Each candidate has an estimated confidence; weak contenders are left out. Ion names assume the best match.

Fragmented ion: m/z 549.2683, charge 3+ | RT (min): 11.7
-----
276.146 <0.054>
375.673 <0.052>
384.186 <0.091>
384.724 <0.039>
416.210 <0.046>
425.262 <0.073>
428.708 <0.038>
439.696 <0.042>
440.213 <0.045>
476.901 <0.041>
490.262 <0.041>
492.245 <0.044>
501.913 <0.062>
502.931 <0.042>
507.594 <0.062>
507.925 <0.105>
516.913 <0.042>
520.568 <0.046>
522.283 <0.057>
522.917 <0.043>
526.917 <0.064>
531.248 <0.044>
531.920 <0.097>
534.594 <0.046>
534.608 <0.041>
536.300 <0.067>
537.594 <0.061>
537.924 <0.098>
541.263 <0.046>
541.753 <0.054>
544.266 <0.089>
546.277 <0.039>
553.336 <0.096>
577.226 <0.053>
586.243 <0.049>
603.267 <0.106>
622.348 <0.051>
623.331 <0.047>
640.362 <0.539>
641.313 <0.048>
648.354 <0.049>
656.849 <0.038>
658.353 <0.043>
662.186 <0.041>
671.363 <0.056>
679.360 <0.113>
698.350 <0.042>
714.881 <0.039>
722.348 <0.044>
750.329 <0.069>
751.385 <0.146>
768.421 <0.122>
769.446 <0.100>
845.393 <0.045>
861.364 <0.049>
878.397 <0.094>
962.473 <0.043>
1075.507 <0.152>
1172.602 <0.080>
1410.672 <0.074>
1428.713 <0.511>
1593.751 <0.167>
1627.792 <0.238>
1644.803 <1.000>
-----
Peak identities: 375.67 -> b5²⁺, 425.26 -> y3, 439.70 -> b6²⁺, 522.28 -> y8²⁺, 536.30 -> y4-NH3, 553.34 -> y4, 586.24 -> b4-NH3, 603.27 -> b4, 622.35 -> y5-H2O, 623.33 -> y5-NH3, 640.36 -> y5, 679.36 -> y10²⁺, 750.33 -> b5, 751.39 -> y6-NH3, 768.42 -> y6, 861.36 -> b6-NH3, 878.40 -> b6, 1172.60 -> y9
Proposed peptide: C[+57.0215]QK[+57.0215]EFQQSQHLR
ID confidence: 0.55
Also possible: [+57.0215]-C[+57.0215]QKEFQQSQHLR (0.30)

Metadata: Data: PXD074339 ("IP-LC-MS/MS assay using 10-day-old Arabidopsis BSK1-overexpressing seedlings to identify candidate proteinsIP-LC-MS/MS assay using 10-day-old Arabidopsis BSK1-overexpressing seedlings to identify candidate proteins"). Derived from Arabidopsis thaliana. Experimental condition: material: seedlings; time: 10 days; extract: anti-GFP immunoprecipitation. The digest was prepared with trypsin. Precursors were fragmented using CID; instrument: timsTOF Pro.